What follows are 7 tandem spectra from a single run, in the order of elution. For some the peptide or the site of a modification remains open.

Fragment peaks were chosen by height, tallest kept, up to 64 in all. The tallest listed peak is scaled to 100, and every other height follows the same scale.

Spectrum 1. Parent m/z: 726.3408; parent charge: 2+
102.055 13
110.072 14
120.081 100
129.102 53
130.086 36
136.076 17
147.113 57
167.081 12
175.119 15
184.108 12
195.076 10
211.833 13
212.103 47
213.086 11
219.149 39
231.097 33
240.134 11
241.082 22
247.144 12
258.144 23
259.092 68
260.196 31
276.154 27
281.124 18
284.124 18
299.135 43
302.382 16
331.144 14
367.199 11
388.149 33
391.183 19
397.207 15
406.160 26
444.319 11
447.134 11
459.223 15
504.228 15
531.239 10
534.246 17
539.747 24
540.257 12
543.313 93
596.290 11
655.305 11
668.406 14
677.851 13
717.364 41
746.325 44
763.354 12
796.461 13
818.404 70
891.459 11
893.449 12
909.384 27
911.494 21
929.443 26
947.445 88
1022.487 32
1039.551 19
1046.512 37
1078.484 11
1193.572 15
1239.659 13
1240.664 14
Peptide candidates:
  EEFVETC[Propionamide]PGELK (good, 90%)
PTMs: propionamide on C7
Matched intensity: 56%
Observed mass: 1450.667 Da
Peak annotations: 102.06 (a1); 120.08 (imm F); 129.10 (y1-H2O); 130.09 (y1-NH3); 147.11 (y1); 219.15 (int(FV-CO)); 231.10 (a2); 241.08 (b2-H2O); 247.14 (int(FV)); 259.09 (b2); 260.20 (y2); 284.12 (int(PGE)); 388.15 (b3-H2O); 397.21 (int(PGEL)); 406.16 (b3); 543.31 (y5); 717.36 (y6); 818.40 (y7); 929.44 (y8-H2O); 947.45 (y8); 1046.51 (y9); 1193.57 (y10)

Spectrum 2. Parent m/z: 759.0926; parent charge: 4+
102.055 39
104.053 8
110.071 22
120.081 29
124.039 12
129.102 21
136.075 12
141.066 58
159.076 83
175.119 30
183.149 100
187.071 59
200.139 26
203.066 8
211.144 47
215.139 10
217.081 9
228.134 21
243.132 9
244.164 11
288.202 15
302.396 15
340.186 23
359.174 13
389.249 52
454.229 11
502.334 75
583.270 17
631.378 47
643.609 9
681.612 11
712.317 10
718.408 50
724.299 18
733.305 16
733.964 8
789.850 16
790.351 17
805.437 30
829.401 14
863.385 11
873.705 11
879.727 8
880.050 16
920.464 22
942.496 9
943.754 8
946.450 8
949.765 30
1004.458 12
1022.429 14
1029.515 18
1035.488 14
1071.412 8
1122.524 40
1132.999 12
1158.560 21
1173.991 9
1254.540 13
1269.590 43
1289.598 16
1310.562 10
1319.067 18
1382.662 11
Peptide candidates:
  GEPIENEEEDDEKHIFSDDSSELTIR (firm, 99%)
PTMs: none
Matched intensity: 70%
Observed mass: 3032.341 Da
Peak annotations: 102.06 (imm E); 110.07 (imm H); 120.08 (imm F); 159.08 (a2); 175.12 (y1); 183.15 (int(PI-CO)); 187.07 (b2); 203.07 (int(SD)); 211.14 (int(PI)); 215.14 (int(LT)); 217.08 (int(SE)); 243.13 (int(IE)); 288.20 (y2); 340.19 (int(EPI)); 389.25 (y3); 454.23 (int(PIEN)); 502.33 (y4); 583.27 (int(PIENE)); 631.38 (y5); 712.32 (int(PIENEE)); 718.41 (y6); 805.44 (y7); 879.73 (y22 3+); 880.05 (y22 3+ M+1); 920.46 (y8); 946.45 (y16 2+); 949.77 (y24 3+); 1035.49 (y9); 1122.52 (y10); 1133.00 (y19 2+); 1254.54 (y21 2+); 1269.59 (y11); 1310.56 (y22-NH3 2+); 1319.07 (y22 2+); 1382.66 (y12)

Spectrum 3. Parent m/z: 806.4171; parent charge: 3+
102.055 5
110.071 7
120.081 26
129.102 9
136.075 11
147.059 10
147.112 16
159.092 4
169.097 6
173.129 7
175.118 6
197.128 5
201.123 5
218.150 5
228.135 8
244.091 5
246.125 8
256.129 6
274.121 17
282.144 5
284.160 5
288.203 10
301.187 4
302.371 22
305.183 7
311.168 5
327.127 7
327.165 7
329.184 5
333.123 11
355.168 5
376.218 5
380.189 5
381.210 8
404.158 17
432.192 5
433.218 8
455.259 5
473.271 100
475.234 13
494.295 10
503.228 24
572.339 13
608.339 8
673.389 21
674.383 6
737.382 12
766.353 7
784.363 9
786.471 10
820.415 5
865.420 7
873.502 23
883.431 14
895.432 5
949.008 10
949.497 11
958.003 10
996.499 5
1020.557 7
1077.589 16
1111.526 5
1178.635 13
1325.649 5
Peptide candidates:
  VC[Propionamide]SAAPPSVLNETGFSLTVPASAK (fair, 75%)
Observed mass: 2416.229 Da
Peak annotations: 102.06 (imm E); 120.08 (imm F); 129.10 (y1-H2O); 147.11 (y1); 169.10 (int(AP)); 197.13 (int(VP)); 201.12 (y2-NH3); 218.15 (y2); 228.14 (y5-H2O 2+); 244.09 (int(NE)); 246.13 (a2); 256.13 (int(PAS)); 274.12 (b2); 282.14 (int(PPS)); 284.16 (int(PSV)); 305.18 (y3); 327.17 (int(SAAP)); 333.12 (int(C[Propionamide]SA)); 376.22 (y4); 381.21 (int(PPSV)); 404.16 (int(C[Propionamide]SAA)); 432.19 (b4); 455.26 (y5-H2O); 473.27 (y5); 475.23 (a5); 494.30 (int(PPSVL)); 503.23 (b5); 572.34 (y6); 608.34 (int(PPSVLN)); 673.39 (y7); 674.38 (y7 M+1); 766.35 (b8-H2O); 784.36 (b8); 786.47 (y8); 865.42 (b9-H2O); 873.50 (y9); 883.43 (b9); 949.01 (y19-H2O 2+); 949.50 (y19-NH3 2+); 958.00 (y19 2+); 1077.59 (y11); 1178.64 (y12)

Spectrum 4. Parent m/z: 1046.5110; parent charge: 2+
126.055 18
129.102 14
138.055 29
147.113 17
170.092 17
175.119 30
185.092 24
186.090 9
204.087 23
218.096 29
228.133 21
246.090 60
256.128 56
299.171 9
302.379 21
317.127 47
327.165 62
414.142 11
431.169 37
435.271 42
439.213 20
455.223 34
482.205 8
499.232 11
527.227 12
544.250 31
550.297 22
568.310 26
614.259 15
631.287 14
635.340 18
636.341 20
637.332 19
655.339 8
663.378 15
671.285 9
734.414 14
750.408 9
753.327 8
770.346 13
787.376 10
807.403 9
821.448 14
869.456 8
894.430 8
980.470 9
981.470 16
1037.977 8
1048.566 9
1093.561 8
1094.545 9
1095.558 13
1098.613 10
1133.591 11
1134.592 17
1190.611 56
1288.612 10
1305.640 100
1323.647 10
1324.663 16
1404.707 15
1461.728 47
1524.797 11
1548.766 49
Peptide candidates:
  NMANLSGVN[Deamidated]GSPQSALDFIR (firm, 99%)
PTMs: deamidation on N9
Matched intensity: 56%
Observed mass: 2091.007 Da
Peak annotations: 175.12 (y1); 185.09 (int(SP)); 186.09 (int(AN)); 218.10 (a2); 228.13 (int(NL)); 246.09 (b2); 299.17 (int(ANL)); 317.13 (b3); 414.14 (b4-NH3); 431.17 (b4); 435.27 (y3); 527.23 (b5-NH3); 544.25 (b5); 550.30 (y4); 614.26 (b6-NH3); 631.29 (b6); 663.38 (y5); 671.29 (b7-NH3); 734.41 (y6); 770.35 (b8-NH3); 787.38 (b8); 821.45 (y7); 1133.59 (y10); 1190.61 (y11); 1288.61 (y12-NH3); 1305.64 (y12); 1404.71 (y13); 1461.73 (y14); 1548.77 (y15)

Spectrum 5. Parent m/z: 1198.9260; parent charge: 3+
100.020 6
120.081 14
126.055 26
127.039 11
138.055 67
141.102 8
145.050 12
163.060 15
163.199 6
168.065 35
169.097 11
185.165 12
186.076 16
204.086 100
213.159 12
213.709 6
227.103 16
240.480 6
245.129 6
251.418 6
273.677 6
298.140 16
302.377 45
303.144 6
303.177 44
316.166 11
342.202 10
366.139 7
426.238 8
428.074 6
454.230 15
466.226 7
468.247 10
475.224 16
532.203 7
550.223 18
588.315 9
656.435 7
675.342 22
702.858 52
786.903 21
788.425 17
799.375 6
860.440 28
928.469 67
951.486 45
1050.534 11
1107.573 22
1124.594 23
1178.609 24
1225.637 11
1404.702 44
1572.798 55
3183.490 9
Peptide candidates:
  FLEVGSERPVTC[Carbamidomethyl]TLDGLFPAPEAGVYLSLGDQR picked at isotope +1 (good, 90%)
PTMs: carbamidomethylation on C12
Matched intensity: 43%
Observed mass: 3593.756 Da (M+1 peak)
Peak annotations: 120.08 (imm F); 298.14 (int(APE)); 303.18 (y2); 316.17 (int(FPA)); 342.20 (int(LEV)); 454.23 (int(PEAGV)); 466.23 (int(PAPEA)); 475.22 (y4); 588.32 (y5); 675.34 (y6); 702.86 (y13 2+); 786.90 (y15 2+); 788.43 (y7); 860.44 (y16 2+); 951.49 (y8); 1107.57 (y10); 1178.61 (y11); 1404.70 (y13); 1572.80 (y15)

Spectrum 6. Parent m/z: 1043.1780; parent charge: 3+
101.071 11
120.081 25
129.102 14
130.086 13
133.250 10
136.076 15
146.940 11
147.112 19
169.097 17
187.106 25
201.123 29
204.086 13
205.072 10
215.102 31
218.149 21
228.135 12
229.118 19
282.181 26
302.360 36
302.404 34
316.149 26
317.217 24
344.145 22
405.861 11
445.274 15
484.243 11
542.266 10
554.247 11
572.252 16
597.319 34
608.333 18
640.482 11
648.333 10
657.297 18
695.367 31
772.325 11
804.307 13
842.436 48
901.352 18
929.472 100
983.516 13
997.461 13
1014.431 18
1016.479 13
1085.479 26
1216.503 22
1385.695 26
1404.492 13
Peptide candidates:
  DVTPAIMEDDELALDLDDLLSFSYQVAK picked at isotope +1 (firm, 99%)
PTMs: none
Matched intensity: 69%
Observed mass: 3126.512 Da (M+1 peak)
Peak annotations: 101.07 (imm Q); 120.08 (imm F); 129.10 (y1-H2O); 130.09 (y1-NH3); 136.08 (imm Y); 147.11 (y1); 169.10 (int(PA)); 187.11 (a2); 201.12 (y2-NH3); 215.10 (b2); 218.15 (y2); 228.14 (int(QV)); 229.12 (int(LD)); 282.18 (int(PAI)); 316.15 (b3); 317.22 (y3); 344.15 (int(DLD)); 445.27 (y4); 484.24 (b5); 542.27 (int(PAIME)); 597.32 (b6); 608.33 (y5); 657.30 (int(PAIMED)); 695.37 (y6); 842.44 (y7); 929.47 (y8); 1216.50 (b11); 1385.70 (y12)

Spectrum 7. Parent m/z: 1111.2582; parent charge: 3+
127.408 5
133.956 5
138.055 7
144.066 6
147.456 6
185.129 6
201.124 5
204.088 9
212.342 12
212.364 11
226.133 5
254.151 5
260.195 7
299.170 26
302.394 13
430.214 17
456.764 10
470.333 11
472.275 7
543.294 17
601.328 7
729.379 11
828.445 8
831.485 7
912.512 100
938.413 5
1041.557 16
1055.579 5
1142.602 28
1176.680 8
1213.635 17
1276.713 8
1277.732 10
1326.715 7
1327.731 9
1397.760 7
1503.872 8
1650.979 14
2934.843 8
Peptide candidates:
  AVQMLWVNLIMDTFASLALATEPPTESLLR picked at isotope +1 (good, 90%)
PTMs: none
Matched intensity: 61%
Observed mass: 3330.753 Da (M+1 peak)
Peak annotations: 185.13 (int(LA)); 201.12 (int(SL)); 299.17 (b3); 430.21 (b4); 456.76 (y8 2+); 543.29 (b5); 729.38 (b6); 828.45 (b7); 912.51 (y8); 1041.56 (y9); 1055.58 (b9); 1142.60 (y10); 1213.64 (y11); 1326.72 (y12); 1327.73 (y12 M+1); 1397.76 (y13)

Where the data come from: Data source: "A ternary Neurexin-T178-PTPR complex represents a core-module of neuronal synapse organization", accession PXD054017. Organisms in this study: Mus musculus and Rattus norvegicus. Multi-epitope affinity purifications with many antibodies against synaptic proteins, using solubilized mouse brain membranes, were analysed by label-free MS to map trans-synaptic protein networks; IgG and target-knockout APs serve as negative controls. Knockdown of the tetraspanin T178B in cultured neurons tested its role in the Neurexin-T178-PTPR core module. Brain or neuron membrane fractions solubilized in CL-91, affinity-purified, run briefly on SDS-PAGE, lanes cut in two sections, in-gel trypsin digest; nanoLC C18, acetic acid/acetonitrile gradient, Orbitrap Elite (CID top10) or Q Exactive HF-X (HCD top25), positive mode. For digestion, trypsin was used. Fragmentation technique: HCD.